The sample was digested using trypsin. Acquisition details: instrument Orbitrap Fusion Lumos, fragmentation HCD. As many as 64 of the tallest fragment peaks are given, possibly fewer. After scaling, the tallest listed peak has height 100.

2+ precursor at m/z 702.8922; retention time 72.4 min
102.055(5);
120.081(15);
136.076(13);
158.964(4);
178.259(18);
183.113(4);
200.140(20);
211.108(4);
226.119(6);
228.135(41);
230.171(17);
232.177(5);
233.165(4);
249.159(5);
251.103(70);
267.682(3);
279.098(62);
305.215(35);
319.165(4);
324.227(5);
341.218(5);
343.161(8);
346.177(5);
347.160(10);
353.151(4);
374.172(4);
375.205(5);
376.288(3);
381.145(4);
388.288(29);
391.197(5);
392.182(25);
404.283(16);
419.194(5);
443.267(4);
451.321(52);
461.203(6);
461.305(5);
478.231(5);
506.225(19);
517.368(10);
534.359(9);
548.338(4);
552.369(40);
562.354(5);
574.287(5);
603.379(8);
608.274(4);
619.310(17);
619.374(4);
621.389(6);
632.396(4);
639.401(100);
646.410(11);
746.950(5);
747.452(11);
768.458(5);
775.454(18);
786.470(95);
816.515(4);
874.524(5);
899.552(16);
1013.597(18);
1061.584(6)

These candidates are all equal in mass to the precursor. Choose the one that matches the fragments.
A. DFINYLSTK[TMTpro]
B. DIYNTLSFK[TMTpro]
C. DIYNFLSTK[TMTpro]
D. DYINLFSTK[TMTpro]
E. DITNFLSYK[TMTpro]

Option D: DYINLFSTK[TMTpro].

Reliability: 0.99
Assigned peaks: 120.08 -> F immonium; 136.08 -> Y immonium; 200.14 -> int(IN-CO); 228.14 -> int(IN); 251.10 -> a2; 279.10 -> b2; 305.22 -> intact tag; 341.22 -> int(INL); 374.17 -> b3-H2O; 375.21 -> int(NLF); 391.20 -> int(YIN); 392.18 -> b3; 451.32 -> y1; 478.23 -> a4; 506.23 -> b4; 534.36 -> y2-H2O; 552.37 -> y2; 619.31 -> b5; 621.39 -> y3-H2O; 639.40 -> y3; 768.46 -> y4-H2O; 786.47 -> y4; 899.55 -> y5; 1013.60 -> y6